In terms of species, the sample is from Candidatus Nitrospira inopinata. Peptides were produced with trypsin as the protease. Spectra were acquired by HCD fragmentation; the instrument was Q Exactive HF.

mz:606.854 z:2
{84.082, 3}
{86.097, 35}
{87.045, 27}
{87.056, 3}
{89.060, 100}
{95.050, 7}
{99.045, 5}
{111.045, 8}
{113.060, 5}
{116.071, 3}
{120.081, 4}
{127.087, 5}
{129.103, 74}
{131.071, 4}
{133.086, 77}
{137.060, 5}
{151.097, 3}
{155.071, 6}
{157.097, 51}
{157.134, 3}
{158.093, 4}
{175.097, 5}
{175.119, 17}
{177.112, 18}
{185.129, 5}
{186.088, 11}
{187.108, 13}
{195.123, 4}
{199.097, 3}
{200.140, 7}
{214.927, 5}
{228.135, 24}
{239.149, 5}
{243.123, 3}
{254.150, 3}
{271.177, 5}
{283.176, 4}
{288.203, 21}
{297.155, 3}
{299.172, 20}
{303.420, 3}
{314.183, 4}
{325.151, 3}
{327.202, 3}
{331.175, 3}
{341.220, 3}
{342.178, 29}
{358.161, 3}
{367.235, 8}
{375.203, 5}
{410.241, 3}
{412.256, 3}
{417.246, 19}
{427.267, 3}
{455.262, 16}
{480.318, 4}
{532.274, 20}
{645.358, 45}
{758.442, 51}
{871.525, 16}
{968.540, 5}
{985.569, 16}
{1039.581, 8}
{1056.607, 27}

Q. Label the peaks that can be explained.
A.
86.097: imm L/I
87.056: imm N
129.103: a1
157.097: b1
158.093: y1-NH3
175.119: y1
186.088: int AN
200.140: a2
228.135: b2
271.177: y2-NH3
288.203: y2
299.172: int ANL
314.183: a3
325.151: b3-NH3
341.220: int NLL
342.178: b3
358.161: int LDE
412.256: int ANLL
417.246: y3
427.267: a4
455.262: b4
532.274: y4
645.358: y5
758.442: y6
871.525: y7
968.540: y8-NH3
985.569: y8
1039.581: y9-NH3
1056.607: y9

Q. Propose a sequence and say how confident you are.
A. [Carbamyl]-IANLLLDEIR - 0.90

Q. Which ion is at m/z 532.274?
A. Assignment for m/z 532.274: y4, i.e. the last 4 residues (DEIR), charge 1+.

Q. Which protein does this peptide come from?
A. Chaperone protein DnaK (dnaK, A0A0S4KV16), residues 230 to 239.

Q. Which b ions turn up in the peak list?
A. b1, b2, b3 and b4.

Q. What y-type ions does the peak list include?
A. y1, y2, y3, y4, y5, y6, y7, y8 and y9.